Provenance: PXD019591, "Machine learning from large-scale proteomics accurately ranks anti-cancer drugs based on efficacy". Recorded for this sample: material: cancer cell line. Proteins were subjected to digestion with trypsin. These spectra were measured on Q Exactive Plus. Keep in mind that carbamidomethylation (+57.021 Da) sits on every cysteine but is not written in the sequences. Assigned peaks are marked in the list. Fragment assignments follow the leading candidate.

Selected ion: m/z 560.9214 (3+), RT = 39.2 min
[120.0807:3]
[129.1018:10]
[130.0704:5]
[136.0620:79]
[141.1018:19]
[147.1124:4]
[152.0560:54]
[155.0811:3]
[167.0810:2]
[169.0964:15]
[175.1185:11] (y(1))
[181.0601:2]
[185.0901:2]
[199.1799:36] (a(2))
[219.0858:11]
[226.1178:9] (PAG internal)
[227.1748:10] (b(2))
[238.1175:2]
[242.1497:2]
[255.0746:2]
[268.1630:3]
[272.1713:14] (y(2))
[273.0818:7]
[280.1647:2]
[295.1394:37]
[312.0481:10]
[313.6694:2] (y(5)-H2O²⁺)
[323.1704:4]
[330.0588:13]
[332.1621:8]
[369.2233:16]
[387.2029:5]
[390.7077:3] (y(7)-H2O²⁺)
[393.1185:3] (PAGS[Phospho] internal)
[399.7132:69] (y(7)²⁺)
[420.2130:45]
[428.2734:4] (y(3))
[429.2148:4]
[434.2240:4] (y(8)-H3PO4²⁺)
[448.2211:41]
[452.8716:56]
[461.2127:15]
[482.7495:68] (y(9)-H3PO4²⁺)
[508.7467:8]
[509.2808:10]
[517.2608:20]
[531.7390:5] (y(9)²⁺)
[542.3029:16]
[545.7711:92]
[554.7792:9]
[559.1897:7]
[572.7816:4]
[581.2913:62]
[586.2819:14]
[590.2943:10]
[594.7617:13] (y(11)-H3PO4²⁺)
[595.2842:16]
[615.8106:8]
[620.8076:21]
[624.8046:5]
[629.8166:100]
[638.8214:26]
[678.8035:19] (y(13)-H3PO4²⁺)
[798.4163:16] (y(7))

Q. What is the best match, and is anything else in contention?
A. LLPAGS[Phospho]PS[Phospho]PGSERPR (very strong)

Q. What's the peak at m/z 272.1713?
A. Ion y(2) is the peak at m/z 272.1713: the last 2 residues (PR), charge 1+.

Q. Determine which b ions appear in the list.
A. b2.